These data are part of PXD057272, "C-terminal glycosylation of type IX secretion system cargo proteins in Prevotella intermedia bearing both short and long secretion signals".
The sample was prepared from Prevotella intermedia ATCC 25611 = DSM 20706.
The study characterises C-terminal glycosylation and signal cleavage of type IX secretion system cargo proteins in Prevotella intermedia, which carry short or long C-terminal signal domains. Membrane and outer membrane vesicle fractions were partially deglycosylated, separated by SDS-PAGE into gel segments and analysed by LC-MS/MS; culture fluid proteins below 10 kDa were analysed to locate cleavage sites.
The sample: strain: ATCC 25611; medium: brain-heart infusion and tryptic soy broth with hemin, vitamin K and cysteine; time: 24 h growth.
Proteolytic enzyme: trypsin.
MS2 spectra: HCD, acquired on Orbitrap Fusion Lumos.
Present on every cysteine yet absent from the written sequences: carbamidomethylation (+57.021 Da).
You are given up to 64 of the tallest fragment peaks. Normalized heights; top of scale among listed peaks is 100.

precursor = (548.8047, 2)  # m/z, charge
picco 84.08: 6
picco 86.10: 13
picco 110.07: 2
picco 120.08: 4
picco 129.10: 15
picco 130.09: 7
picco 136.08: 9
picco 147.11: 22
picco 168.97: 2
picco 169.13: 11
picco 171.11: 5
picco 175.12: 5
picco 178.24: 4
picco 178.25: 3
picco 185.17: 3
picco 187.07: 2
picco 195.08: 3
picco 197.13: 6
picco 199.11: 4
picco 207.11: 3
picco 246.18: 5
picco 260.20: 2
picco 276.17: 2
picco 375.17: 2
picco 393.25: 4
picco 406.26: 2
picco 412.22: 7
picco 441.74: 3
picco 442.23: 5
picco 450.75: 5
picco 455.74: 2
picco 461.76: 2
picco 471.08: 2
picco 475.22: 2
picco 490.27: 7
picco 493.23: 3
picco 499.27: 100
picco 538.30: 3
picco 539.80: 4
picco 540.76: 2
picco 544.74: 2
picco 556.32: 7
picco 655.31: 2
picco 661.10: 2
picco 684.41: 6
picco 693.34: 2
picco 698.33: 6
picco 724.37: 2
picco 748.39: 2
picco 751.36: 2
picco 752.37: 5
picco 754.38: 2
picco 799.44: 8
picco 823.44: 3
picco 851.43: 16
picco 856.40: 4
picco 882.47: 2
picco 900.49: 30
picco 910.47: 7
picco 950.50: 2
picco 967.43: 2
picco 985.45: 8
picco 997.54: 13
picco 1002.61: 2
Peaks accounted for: 147.11 -> y1 | 246.18 -> y2 | 393.25 -> y3 | 556.32 -> y4 | 684.41 -> y5 | 799.44 -> y6 | 900.49 -> y7 | 450.75 -> y7++ | 997.54 -> y8 | 499.27 -> y8++ | 197.13 -> b2 | 851.43 -> b7 | 950.50 -> b8 | 129.10 -> y1-H2O | 130.09 -> y1-NH3 | 538.30 -> y4-H2O | 882.47 -> y7-H2O | 441.74 -> y7-H2O++ | 442.23 -> y7-NH3++ | 490.27 -> y8-H2O++ | 169.13 -> a2 | 823.44 -> a7 | 539.80 -> precursor-H2O++ | 171.11 -> int PT-CO | 199.11 -> int PT | 752.37 -> int PTDKYF | 84.08 -> immonium K-NH3 | 120.08 -> immonium F | 136.08 -> immonium Y
Best candidate: VPTDKYFVK
Certainty: 0.99
PTMs: none; Calculated mass: 1095.5964 Da; Precursor mass error: -1.5 ppm; Bond coverage: 8 of 8; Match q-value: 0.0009; Peptide ends: one end was not made by the enzyme